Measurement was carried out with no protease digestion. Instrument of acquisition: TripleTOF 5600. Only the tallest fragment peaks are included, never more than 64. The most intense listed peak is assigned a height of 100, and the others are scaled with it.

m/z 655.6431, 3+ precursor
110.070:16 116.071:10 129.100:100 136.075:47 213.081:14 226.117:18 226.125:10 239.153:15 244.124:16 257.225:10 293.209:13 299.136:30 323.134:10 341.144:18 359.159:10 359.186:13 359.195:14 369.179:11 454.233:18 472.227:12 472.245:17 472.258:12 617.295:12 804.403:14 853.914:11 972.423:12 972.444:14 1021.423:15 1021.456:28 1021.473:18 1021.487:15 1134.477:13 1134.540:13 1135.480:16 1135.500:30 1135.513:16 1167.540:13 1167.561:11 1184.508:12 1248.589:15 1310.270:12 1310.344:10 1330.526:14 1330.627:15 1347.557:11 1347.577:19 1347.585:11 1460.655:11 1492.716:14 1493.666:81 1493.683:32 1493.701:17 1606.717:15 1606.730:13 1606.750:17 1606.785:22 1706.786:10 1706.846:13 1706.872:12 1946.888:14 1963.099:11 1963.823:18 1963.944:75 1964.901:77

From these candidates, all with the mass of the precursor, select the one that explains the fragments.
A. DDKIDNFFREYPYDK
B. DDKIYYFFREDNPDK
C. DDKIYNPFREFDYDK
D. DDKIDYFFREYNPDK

Selected: B, DDKIYYFFREDNPDK.

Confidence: 99%
Peak identities: y3 = 359.195, y9 = 1167.540, y10 = 1330.627, y11 = 1493.666, y12 = 1606.750, b3 = 359.159, b4 = 472.245, b9 = 1248.589, b11 = 1492.716, b12 = 1606.717, y1-H2O = 129.100, y2-H2O = 244.124, b3-H2O = 341.144, b4-H2O = 454.233, b5-H2O = 617.295, p = 1964.901, immonium Y = 136.075, b11 13C = 1493.701